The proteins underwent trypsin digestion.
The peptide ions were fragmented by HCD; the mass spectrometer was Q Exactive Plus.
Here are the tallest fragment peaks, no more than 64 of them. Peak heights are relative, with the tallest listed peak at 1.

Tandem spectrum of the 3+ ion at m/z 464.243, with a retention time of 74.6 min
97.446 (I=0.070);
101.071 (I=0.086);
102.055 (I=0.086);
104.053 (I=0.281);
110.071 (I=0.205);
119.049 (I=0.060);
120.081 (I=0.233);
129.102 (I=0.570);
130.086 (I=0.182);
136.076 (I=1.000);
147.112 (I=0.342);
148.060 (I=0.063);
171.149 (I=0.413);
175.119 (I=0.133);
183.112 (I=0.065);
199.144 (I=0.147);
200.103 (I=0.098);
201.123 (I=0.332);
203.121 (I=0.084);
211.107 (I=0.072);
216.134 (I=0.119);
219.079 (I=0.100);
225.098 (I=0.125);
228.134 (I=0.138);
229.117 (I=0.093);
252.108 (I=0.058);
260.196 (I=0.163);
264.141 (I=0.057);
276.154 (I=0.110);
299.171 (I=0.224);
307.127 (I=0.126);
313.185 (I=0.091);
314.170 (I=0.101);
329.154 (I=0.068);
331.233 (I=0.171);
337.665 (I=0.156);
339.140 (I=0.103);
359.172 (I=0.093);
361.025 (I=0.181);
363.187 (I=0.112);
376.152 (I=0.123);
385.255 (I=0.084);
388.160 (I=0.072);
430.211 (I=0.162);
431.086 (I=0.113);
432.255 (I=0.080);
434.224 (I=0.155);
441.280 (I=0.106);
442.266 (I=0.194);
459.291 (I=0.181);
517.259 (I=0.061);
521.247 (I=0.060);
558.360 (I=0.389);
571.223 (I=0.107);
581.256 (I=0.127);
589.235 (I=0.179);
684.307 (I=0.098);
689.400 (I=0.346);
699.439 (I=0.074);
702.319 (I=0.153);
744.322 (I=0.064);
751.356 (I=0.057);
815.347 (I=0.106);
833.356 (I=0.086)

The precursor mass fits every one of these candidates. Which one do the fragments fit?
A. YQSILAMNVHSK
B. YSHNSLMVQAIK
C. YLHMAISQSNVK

B: YSHNSLMVQAIK.

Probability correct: 0.99
Peaks accounted for:
y1 +K 147.112
y2 +I 260.196
y3 +A 331.233
y4 +Q 459.291
y5 +V 558.360
y6 +M 689.400
b3 +YSH 388.160
b5 +NS 589.235
b6 +L 702.319
b7 +M 833.356
y1-H2O 129.102
y1-NH3 130.086
y4-H2O 441.280
y4-NH3 442.266
b5-H2O 571.223
b6-H2O 684.307
b7-H2O 815.347
SL-H2O internal 183.112
QA internal 200.103
SL internal 201.123
SH internal 225.098
VQ internal 228.134
HN internal 252.108
VQA internal 299.171
QAI internal 313.185
SHN internal 339.140
MVQ internal 359.172
MVQA internal 430.211
immonium Q 101.071
immonium M 104.053
immonium H 110.071
immonium Y 136.076
Likely interfering peptide: VVDLM[Oxidation]AYM[Oxidation]ASKE [z=3] - y1 148.060, b2 199.144, y2 276.154, b3 314.170, y3 363.187, y4 434.224, y5 581.256, y6 744.322